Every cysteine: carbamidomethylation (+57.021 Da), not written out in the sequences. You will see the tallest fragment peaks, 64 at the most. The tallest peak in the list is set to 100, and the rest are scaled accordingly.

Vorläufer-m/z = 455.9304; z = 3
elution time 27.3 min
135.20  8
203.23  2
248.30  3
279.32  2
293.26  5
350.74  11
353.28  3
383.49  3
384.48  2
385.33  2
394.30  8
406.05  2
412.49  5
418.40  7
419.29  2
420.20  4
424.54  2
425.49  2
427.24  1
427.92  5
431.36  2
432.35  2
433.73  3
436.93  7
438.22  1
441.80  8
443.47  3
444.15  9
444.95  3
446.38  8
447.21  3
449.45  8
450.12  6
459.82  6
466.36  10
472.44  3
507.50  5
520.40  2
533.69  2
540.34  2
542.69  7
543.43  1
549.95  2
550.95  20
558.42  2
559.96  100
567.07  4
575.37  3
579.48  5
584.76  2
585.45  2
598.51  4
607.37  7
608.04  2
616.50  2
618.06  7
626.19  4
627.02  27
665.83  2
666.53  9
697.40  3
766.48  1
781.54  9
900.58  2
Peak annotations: 353.28 -> y3, 466.36 -> y4, 579.48 -> y5, 666.53 -> y6, 781.54 -> y7, 459.82 -> y8++, 559.96 -> y10++, 627.02 -> y11++, 248.30 -> b2, 585.45 -> b5, 350.74 -> b6++, 394.30 -> b7++, 507.50 -> b9++, 607.37 -> b11++, 135.20 -> y1-H2O, 550.95 -> y10-H2O++
Proposed sequence: LK[Label:13C(6)]AEHDSILAEK[Label:13C(6)] - 0.99
Mass error: -0.6 ppm
Share of listed intensity explained: 59%
Bonds covered: 9 of 11
Taxon: Mus musculus
Neutral mass: 1364.769 Da
Stretches of unproven order: A3-E4, A10-E11

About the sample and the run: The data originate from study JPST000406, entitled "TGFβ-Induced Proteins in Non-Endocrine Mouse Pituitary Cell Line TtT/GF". Sample from Mus musculus. Recorded for this sample: strain: TtT/GF; material: cultured cells; silac mix: vehicle (light) and SB431542 TGFβ receptor I inhibitor (heavy); fraction: fraction 10. Proteolysis: trypsin. The mass spectrometer was LTQ Orbitrap. Fragment tolerance: 0.5 m/z.